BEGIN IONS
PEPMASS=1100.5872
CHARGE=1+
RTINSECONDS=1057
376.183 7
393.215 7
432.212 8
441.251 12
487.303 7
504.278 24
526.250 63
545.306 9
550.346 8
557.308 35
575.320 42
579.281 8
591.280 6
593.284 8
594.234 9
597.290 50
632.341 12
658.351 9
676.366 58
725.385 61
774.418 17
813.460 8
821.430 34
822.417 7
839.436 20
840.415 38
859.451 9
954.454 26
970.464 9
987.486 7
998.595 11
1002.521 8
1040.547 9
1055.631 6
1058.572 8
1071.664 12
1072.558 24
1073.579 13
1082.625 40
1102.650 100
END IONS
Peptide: LFDKATYDK, probability 90%
Calculated monoisotopic mass: 1099.5550 Da
Precursor error: +22.7 ppm
Backbone bonds with an ion: 8 of 8
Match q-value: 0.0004
Species: Homo sapiens
Precursor neutral mass: 1099.580 Da
Order taken from the database: none
Ion assignments: 376.18 (b3), 504.28 (b4), 526.25 (y4), 557.31 (b5-H2O), 575.32 (b5), 579.28 (y5-H2O), 597.29 (y5), 658.35 (b6-H2O), 676.37 (b6), 725.39 (y6), 821.43 (b7-H2O), 822.42 (b7-NH3), 839.44 (b7), 840.42 (y7), 954.45 (b8), 970.46 (y8-NH3), 987.49 (y8)

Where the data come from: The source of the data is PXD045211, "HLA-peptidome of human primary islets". Species of origin: Homo sapiens. Was there a digestion step? No, the peptides were measured without protease treatment. The instrument used was timsTOF SCP.